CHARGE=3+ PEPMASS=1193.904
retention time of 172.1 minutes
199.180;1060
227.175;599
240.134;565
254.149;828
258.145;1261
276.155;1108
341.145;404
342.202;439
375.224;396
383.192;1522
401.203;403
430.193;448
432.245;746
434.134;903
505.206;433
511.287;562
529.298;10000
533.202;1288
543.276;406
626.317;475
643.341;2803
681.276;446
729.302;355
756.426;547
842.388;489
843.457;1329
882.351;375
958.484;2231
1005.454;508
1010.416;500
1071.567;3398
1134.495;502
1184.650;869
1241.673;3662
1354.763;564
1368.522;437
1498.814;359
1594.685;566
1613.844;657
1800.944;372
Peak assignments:
- a2, 199.180
- b2, 227.175
- int(PGV), 254.149
- y2-H2O, 258.145
- y2, 276.155
- b3, 342.202
- y3, 375.224
- int(PGVE), 383.192
- int(DSLN), 430.193
- y4, 432.245
- y5-H2O, 511.287
- y5, 529.298
- y6-NH3, 626.317
- y6, 643.341
- y7, 756.426
- b8, 842.388
- y8, 843.457
- y9, 958.484
- b9, 1005.454
- y10, 1071.567
- b10, 1134.495
- y11, 1184.650
- y12, 1241.673
- y13, 1354.763
- y15, 1498.814
- b15, 1594.685
- y16, 1613.844
Likeliest peptide: LIDENGAEYETSSNAWSVDGSIGILDSLNPGVEK
Posterior probability: 99%
Modifications: none
Bonds covered: 20 of 33
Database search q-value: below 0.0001
From protein: DUF4352 domain-containing protein (CT1966, Q8KB32)
Location: 102-135
Taxon: Chlorobaculum tepidum
Precursor neutral mass: 3578.690 Da
Residues whose order the peaks leave open: E4-E8, T11-A15, W16-V18, G20-S21, E33-K34

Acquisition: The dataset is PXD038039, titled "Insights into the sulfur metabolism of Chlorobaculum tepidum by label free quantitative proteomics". In terms of species, the sample is from Chlorobaculum tepidum TLS. Sample conditions: material: whole cell lysate; time: 20 hours post incubation. The enzyme used for digestion was trypsin. Fragmentation type: HCD.